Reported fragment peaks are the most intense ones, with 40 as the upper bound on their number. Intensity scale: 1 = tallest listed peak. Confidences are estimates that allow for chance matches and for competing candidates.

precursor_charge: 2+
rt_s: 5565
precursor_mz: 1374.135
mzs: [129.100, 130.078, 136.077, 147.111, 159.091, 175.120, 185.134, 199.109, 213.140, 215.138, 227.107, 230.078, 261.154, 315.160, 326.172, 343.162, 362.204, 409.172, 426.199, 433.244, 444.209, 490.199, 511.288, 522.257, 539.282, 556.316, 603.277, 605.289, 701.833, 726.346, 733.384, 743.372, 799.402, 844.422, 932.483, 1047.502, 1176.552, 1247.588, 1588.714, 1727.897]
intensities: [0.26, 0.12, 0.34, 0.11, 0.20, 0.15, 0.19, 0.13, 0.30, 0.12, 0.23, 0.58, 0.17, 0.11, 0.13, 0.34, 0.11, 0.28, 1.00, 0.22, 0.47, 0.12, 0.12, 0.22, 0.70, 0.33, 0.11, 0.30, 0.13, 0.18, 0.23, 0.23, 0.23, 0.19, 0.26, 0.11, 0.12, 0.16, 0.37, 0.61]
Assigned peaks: 147.111 = y1 +K, 261.154 = y2 +N, 362.204 = y3 +T, 433.244 = y4 +A, 605.289 = y6 +GD, 733.384 = y7 +K, 932.483 = y9 +AQ, 1047.502 = y10 +D, 1176.552 = y11 +E, 1247.588 = y12 +A, 1588.714 = y15 +PED, 230.078 = b2 +DN, 343.162 = b3 +L, 444.209 = b4 +T, 743.372 = b6 +LW, 844.422 = b7 +T, 426.199 = b4-H2O, 539.282 = b5-H2O, 726.346 = b6-NH3, 215.138 = int. LT, 326.172 = int. DLP, 159.091 = imm W
Ranking:
  DNLTLWTSDLPEDAEDAQKGDATNK - 0.99
Molecular formula: C115H179N31O47
Intensity explained: 61%
Bonds covered: 16 of 24
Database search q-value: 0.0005
Order not shown by the fragments: D1-N2, L5-W6, S8-L10, P11-D13, A17-Q18, G20-D21

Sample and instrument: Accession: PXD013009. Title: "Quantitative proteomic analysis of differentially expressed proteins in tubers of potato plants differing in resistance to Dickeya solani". Taxon: Solanum tuberosum. Sample conditions: material: tuber tissue. The enzyme used for digestion was trypsin. The mass spectrometer was Q Exactive.